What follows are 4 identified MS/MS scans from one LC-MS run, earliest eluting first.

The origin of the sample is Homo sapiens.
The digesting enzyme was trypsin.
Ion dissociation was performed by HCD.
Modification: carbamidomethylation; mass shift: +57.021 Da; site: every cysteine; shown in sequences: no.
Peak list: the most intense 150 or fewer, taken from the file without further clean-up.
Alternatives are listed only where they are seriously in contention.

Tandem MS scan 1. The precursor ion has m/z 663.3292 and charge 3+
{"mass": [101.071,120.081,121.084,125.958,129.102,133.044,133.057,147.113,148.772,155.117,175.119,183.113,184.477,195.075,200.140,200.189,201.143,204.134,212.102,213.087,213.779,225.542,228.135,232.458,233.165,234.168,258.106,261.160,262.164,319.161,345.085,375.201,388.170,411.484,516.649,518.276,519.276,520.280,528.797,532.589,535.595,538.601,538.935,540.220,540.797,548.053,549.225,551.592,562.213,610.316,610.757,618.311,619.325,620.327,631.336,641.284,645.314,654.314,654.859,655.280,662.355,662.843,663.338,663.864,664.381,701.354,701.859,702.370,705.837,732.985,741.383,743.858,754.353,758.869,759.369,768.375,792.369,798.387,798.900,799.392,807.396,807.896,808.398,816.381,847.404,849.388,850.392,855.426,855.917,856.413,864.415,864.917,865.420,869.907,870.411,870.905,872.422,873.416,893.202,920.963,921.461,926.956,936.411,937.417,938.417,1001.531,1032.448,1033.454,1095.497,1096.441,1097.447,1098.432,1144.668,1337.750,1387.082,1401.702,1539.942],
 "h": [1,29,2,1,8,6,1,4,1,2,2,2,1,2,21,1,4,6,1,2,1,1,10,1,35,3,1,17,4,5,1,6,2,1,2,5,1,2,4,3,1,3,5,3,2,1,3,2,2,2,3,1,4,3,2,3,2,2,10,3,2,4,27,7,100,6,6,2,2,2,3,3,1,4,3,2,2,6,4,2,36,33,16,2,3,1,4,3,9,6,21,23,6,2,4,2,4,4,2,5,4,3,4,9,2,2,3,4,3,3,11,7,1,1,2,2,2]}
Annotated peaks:
| m/z | ion |
|---|---|
| 807.40 | y(14)(2+) |
| 233.17 | a(2) |
| 807.90 | y(14)(2+) iso1 |
| 120.08 | imm. F |
| 864.92 | y(15)(2+) iso1 |
| 200.14 | internal-LN-28 |
| 864.42 | y(15)(2+) |
| 261.16 | b(2) |
| 808.40 | y(14)(2+) iso2 |
| 228.14 | internal-LN |
| 129.10 | y(1)-18 |
| 798.39 | y(14)-18(2+) |
| 204.13 | y(2) |
| 701.86 | y(12)(2+) iso1 |
| 701.35 | y(12)(2+) |
| 865.42 | y(15)(2+) iso2 |
| 375.20 | b(3) |
| 920.96 | y(16)(2+) |
| 319.16 | y(3) |
| 538.94 | y(14)(3+) iso1 |
| 872.42 | y(7) |
| 758.87 | y(13)(2+) |
| 201.14 | internal-LN-28 iso1 |
| 921.46 | y(16)(2+) iso1 |
| 147.11 | y(1) |
| 262.16 | b(2) iso1 |
| 538.60 | y(14)(3+) |
| 759.37 | y(13)(2+) iso1 |
| 234.17 | a(2) iso1 |
| 610.32 | y(5) |
| 121.08 | imm. F iso1 |
| 213.09 | internal-PD |
| 1401.70 | y(12) |
| 212.10 | internal-NP |
ID: FLNPDGSEKKDFYKDGK (prob. 99%)
Mass error: -1.5 ppm

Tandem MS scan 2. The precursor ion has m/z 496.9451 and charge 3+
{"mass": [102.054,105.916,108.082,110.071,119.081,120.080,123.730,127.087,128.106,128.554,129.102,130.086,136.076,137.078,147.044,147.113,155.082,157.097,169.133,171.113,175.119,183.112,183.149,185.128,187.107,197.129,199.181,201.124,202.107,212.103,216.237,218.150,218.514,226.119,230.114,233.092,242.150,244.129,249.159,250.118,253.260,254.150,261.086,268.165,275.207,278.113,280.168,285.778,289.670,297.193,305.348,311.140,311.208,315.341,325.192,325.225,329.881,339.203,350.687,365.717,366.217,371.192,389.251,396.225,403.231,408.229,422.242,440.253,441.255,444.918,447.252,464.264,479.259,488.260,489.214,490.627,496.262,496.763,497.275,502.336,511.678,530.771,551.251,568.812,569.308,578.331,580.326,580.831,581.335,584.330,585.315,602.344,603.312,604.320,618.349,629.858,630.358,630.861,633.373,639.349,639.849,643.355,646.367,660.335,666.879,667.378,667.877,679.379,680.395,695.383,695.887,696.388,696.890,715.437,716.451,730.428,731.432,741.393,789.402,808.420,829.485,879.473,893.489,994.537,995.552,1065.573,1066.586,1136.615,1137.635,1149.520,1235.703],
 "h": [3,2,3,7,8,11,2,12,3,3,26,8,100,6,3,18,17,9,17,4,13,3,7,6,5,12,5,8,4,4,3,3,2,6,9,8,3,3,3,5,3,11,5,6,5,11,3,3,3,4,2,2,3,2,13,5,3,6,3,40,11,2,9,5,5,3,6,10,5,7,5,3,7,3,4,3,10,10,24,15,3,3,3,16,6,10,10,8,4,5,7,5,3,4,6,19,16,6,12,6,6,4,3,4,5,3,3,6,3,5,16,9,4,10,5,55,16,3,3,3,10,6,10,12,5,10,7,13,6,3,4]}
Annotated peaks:
| m/z | ion |
|---|---|
| 136.08 | imm. Y |
| 730.43 | y(6) |
| 365.72 | y(6)(2+) |
| 129.10 | a(2) |
| 147.11 | y(1) |
| 155.08 | internal-GP |
| 169.13 | internal-PV-28 |
| 568.81 | y(10)(2+) |
| 731.43 | y(6) iso1 |
| 502.34 | y(4) |
| 1136.62 | y(10) |
| 197.13 | internal-PV |
| 633.37 | y(5) |
| 127.09 | internal-GP-28 |
| 994.54 | y(8) |
| 366.22 | y(6)(2+) iso1 |
| 254.15 | b(3) |
| 440.25 | internal-PVAAT |
| 1065.57 | y(9) |
| 578.33 | b(7)-18 |
| 893.49 | y(7) |
| 157.10 | b(2) |
| 389.25 | y(3) |
| 130.09 | y(1)-17 |
| 444.92 | y(12)(3+) |
| 226.12 | internal-AAT-18 |
| 618.35 | y(11)(2+) |
| 268.17 | internal-PVA |
| 339.20 | internal-PVAA |
| 137.08 | imm. Y iso1 |
| 569.31 | y(10)(2+) iso1 |
| 695.38 | y(13)(2+) |
| 447.25 | y(7)(2+) |
| 275.21 | y(2) |
| 441.26 | internal-PVAAT iso1 |
| 666.88 | y(12)(2+) |
| 171.11 | internal-VA |
| 244.13 | internal-AAT |
| 242.15 | internal-VAA |
| 603.31 | internal-PVAATY |
| 741.39 | b(8)-18 |
| 667.38 | y(12)(2+) iso1 |
| 667.88 | y(12)(2+) iso2 |
ID: VGPVAATYPMLNKK (prob. 99%)
Mass error: -2.4 ppm

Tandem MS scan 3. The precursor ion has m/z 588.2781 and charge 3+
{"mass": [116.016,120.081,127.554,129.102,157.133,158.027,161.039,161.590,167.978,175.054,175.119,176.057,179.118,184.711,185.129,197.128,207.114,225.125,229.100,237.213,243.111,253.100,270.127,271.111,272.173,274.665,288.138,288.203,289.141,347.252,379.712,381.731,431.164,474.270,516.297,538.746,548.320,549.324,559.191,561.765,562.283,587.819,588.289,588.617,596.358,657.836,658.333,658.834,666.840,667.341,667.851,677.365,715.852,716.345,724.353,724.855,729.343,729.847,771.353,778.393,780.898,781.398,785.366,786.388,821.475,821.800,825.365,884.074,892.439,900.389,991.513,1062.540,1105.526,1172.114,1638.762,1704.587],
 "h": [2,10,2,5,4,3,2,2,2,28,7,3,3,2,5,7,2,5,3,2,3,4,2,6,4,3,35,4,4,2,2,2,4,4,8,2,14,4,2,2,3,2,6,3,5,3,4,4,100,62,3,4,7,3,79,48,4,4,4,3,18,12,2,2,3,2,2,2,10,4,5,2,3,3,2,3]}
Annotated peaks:
| m/z | ion |
|---|---|
| 666.84 | y(10)(2+) |
| 724.35 | y(11)(2+) |
| 667.34 | y(10)(2+) iso1 |
| 724.86 | y(11)(2+) iso1 |
| 288.14 | a(2) |
| 175.05 | a(1) |
| 780.90 | y(12)(2+) |
| 548.32 | y(4) |
| 781.40 | y(12)(2+) iso1 |
| 175.12 | y(1) |
| 715.85 | y(11)-17(2+) |
| 549.32 | y(4) iso1 |
| 677.37 | y(5) |
| 658.83 | y(10)-17(2+) iso1 |
| 431.16 | b(3) |
| 658.33 | y(10)-17(2+) |
| 288.20 | y(2) |
| 289.14 | a(2) iso1 |
| 176.06 | a(1) iso1 |
| 1105.53 | y(8)-17 |
| 274.67 | y(4)(2+) |
| 657.84 | y(10)-18(2+) |
| 785.37 | internal-PIRCEE |
| 561.77 | y(8)(2+) |
ID: [Acetyl]-CIDPIRCEEPYLR (prob. 99%)
Mass error: -3.0 ppm

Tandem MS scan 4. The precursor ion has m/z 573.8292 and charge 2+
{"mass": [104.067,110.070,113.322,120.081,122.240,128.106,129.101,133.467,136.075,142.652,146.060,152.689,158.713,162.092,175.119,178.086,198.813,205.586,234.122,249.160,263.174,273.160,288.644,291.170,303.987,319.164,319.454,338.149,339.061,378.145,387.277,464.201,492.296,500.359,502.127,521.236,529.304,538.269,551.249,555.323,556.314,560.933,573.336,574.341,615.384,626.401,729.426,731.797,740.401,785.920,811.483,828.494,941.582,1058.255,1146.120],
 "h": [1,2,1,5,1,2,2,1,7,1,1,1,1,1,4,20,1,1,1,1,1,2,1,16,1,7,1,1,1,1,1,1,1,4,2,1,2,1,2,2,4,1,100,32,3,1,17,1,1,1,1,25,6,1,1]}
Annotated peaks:
| m/z | ion |
|---|---|
| 828.49 | y(7) |
| 178.09 | a(1) |
| 729.43 | y(6) |
| 291.17 | a(2) |
| 136.08 | imm. Y |
| 319.16 | b(2) |
| 941.58 | y(8) |
| 175.12 | y(1) |
| 500.36 | y(4) |
| 615.38 | y(5) |
| 387.28 | y(3) |
ID: [Acetyl]-YLVNDLVLR (prob. 99%)
Mass error: -0.5 ppm